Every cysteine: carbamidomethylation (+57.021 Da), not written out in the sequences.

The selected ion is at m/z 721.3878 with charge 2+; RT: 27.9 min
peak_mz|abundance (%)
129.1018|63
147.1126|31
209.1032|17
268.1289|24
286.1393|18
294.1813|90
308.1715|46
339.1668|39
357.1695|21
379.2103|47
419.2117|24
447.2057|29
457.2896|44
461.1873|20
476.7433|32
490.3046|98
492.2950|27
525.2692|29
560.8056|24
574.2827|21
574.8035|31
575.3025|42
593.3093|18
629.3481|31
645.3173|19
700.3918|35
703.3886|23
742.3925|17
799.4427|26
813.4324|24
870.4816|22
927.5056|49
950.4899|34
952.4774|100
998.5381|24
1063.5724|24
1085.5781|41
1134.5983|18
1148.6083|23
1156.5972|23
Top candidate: IGHALHAHDPVFK 99%
Modified residues: none; Precursor mass error: -1.1 ppm; Bonds covered: 9 of 12; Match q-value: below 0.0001; Taxon: Homo sapiens; Stretches of unproven order: I1-H3, H8-D9
Assignments: 129.10 = y1-H2O | 147.11 = y1 | 209.10 = int. HA | 294.18 = y2 | 308.17 = b3 | 379.21 = b4 | 461.19 = int. HAHD | 476.74 = b9++ | 490.30 = y4 | 492.30 = b5 | 525.27 = b10++ | 574.80 = b11++ | 575.30 = b11++ isotope | 629.35 = b6 | 700.39 = b7 | 742.39 = y6 | 813.43 = y7 | 950.49 = y8 | 952.48 = b9 | 1063.57 = y9 | 1134.60 = y10 | 1148.61 = b11

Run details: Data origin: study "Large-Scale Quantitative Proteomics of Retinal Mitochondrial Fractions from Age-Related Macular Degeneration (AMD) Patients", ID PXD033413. Sample source (organism): Homo sapiens. The sample: material: retinal pigment epithelium, organelle-enriched fraction; clinical group: early AMD (Minnesota Grading System stage 2). Proteins were proteolysed with trypsin. Instrument used: Orbitrap Fusion Lumos.